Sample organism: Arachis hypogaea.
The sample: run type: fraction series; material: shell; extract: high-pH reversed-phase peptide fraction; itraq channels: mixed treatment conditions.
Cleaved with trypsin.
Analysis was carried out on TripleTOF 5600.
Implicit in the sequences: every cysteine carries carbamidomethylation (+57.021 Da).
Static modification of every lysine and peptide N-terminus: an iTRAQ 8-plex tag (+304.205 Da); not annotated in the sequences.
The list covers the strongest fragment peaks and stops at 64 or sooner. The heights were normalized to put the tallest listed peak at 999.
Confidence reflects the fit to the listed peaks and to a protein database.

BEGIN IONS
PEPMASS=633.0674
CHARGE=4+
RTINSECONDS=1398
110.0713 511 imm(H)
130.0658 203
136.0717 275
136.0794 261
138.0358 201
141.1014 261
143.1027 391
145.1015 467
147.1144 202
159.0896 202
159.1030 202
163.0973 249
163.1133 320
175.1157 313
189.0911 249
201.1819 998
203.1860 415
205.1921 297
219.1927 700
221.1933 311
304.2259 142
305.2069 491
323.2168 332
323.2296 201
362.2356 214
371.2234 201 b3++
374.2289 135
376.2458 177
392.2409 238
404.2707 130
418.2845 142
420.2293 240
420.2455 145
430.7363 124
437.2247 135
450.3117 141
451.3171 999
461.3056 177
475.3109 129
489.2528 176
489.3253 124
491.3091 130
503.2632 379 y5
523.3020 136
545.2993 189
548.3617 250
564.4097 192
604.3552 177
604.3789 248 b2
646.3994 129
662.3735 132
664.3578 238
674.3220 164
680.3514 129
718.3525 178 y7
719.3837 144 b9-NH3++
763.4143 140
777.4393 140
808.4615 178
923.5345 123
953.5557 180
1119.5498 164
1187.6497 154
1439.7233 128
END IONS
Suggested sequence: WLHLNTEQQDEITNPSGSR, 0.90
PTMs: only the fixed ones
Precursor mass error: -6.2 ppm
Bond coverage: 4 of 18
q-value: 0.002
Precursor neutral mass: 2528.240 Da
Stretches of unproven order: W1-L2, L4-I12, T13-N14, P15-R19